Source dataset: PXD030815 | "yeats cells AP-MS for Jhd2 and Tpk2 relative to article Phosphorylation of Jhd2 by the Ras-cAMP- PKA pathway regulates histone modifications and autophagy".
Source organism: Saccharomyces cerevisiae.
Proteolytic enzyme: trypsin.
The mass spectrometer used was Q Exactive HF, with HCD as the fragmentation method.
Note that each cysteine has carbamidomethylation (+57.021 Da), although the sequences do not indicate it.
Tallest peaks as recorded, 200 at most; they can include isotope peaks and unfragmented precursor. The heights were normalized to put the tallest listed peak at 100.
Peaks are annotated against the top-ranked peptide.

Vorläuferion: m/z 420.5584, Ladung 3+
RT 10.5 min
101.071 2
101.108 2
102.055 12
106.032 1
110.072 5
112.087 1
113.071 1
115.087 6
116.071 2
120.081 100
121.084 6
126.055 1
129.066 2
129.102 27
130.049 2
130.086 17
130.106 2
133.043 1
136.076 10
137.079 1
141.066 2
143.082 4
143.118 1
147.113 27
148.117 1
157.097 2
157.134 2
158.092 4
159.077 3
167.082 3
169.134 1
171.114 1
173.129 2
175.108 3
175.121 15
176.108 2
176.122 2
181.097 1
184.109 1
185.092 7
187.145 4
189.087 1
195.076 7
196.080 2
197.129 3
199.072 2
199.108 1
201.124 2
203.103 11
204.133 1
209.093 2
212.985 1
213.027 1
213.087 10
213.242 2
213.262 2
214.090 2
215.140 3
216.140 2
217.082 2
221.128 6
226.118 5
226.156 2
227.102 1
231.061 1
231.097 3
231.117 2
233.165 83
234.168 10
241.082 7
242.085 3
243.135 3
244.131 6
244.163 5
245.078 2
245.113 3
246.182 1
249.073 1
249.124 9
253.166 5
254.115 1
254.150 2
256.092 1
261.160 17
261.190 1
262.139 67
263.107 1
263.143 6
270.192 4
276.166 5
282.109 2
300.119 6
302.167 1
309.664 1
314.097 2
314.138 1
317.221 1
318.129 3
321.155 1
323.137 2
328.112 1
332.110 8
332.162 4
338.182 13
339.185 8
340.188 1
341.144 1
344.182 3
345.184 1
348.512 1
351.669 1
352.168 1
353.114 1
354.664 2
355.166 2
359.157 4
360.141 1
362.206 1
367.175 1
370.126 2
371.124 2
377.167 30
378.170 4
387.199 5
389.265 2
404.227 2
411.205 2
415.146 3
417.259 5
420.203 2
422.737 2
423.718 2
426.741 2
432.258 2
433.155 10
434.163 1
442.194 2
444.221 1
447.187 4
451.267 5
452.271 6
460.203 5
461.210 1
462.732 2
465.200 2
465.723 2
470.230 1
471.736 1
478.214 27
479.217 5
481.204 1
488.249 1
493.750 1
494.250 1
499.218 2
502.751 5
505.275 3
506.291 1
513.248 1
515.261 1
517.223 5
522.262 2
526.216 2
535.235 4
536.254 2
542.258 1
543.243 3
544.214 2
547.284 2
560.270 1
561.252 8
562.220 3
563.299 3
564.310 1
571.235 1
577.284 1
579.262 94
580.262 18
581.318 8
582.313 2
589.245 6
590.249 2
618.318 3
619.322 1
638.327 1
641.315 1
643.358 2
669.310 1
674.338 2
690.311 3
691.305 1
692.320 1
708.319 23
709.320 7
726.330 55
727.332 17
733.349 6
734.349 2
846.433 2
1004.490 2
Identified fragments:
175.121  y1
432.258  y3
547.284  y4
618.318  y5
309.664  y5++
733.349  y6
367.175  y6++
846.433  y7
423.718  y7++
1004.490  y9
502.751  y9++
143.082  b2
158.092  y1-NH3
465.723  y8-NH3++
493.750  y9-H2O++
115.087  a2
101.108  Imm-K
102.055  Imm-E
112.087  Imm-R-NH3
176.122  y1 iso1
494.250  y9-H2O++ iso1
619.322  y5 iso1
734.349  y6 iso1
Peptide: AAIGTIDADKER
ID confidence: tentative
Neutral mass: 1258.653 Da